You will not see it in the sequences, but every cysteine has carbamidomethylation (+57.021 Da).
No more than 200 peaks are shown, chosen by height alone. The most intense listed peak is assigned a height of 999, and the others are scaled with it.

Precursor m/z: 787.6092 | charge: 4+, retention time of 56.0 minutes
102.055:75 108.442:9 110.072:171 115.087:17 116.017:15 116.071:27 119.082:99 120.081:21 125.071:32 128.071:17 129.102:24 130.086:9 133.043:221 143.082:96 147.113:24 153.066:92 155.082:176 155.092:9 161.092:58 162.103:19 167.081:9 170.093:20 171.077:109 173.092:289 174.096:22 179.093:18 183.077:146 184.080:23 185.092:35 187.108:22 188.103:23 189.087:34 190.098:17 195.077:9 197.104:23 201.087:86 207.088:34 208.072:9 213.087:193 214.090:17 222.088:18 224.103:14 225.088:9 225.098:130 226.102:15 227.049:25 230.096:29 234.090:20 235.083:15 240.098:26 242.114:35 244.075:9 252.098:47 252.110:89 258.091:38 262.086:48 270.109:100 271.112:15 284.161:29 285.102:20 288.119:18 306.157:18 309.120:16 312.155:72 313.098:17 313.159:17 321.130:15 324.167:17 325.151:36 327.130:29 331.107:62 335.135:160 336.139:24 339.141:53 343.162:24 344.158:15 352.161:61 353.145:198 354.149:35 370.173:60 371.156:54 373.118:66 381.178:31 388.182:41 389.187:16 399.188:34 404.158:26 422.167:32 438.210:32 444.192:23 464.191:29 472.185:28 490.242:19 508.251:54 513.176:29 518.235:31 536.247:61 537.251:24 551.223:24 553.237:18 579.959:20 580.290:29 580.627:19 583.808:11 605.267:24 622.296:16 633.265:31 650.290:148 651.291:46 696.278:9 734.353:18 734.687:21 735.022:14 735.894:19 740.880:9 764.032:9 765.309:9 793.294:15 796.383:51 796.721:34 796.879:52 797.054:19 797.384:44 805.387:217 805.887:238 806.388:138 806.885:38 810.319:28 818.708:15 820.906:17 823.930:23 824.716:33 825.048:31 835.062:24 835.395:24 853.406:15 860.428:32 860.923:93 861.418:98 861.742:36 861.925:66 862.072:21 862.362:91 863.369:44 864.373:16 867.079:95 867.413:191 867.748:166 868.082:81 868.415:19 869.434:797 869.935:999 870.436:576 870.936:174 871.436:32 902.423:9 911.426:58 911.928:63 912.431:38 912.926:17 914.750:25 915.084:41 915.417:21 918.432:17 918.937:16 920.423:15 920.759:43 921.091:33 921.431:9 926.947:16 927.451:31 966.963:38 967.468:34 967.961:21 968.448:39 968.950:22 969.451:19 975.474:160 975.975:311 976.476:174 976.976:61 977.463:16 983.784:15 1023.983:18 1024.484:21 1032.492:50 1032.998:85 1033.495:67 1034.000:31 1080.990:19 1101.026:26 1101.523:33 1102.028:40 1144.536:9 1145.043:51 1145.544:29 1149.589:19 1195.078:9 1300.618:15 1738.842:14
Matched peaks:
a1+ 102.055
imm H 110.072
y1-H2O+ 129.102
y1-NH3+ 130.086
imm C(cam) 133.043
y1+ 147.113
a2+ 173.092
a2+ 13C 174.096
b2-H2O+ 183.077
b2-H2O+ 13C 184.080
b2+ 201.087
b3-H2O+ 270.109
b3-H2O+ 13C 271.112
b3+ 288.119
int VSH-H2O 306.157
int PDV 312.155
int PDV 13C 313.159
int SHN-H2O 321.130
int VSH 324.167
int NPD 327.130
int SHN 339.141
b4-H2O+ 371.156
int CPD 373.118
int PDVS 399.188
int VSHN 438.210
int HNPD 464.191
int CPDV 472.185
int PDVSH 536.247
int PDVSH 13C 537.251
y14+++ 579.959
y14+++ 13C 580.290
y14+++ 13C2 580.627
y9++ 583.808
int PDVSHN 650.290
int PDVSHN 13C 651.291
y18+++ 734.353
y18+++ 13C 734.687
y18+++ 13C2 735.022
y20+++ 796.383
y20+++ 13C 796.721
y20+++ 13C2 797.054
y20+++ 13C3 797.384
y13++ 820.906
y14-H2O++ 860.428
y14-NH3++ 860.923
y14-NH3++ 13C 861.418
y14-NH3++ 13C2 861.925
y22+++ 867.079
y22+++ 13C 867.413
y22+++ 13C2 867.748
y22+++ 13C3 868.082
y14++ 869.434
y14++ 13C 869.935
y14++ 13C2 870.436
y14++ 13C3 870.936
y15-NH3++ 918.432
y15-NH3++ 13C 918.937
y23+++ 920.423
y23+++ 13C 920.759
y23+++ 13C2 921.091
y23+++ 13C3 921.431
y15++ 926.947
y15++ 13C 927.451
y16-NH3++ 966.963
y16-NH3++ 13C 967.468
y16-NH3++ 13C2 967.961
y16++ 975.474
y16++ 13C 975.975
y16++ 13C2 976.476
y16++ 13C3 976.976
y17-NH3++ 1023.983
y17-NH3++ 13C 1024.484
y17++ 1032.492
y17++ 13C 1032.998
y17++ 13C2 1033.495
y17++ 13C3 1034.000
y18++ 1101.026
y18++ 13C 1101.523
y18++ 13C2 1102.028
y19++ 1144.536
y9-NH3+ 1149.589
Candidates:
#1 EASTCPDVSHNPDPCSLNPHRRSWAEK: strong, 90%
Mods: only the fixed ones | Theoretical neutral mass: 3146.4047 Da | Error: +1.0 ppm | Protein's organism: Mus musculus | Order not fixed by the main ion series: E1-A2, P6-D7, C15-N18, P19-E26

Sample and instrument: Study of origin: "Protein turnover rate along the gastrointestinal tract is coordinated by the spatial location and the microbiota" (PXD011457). Source organism: Mus musculus. Epithelial cells were lysed in boiling SDS buffer, digested with LysC by FASP and fractionated by SAX into pH fractions. Mucus samples were prepared by FASP with guanidinium chloride. Analysis was by nanoLC-MS/MS on a Q Exactive. The sample: fraction: SAX fraction pH 11. Fragmentation method: HCD.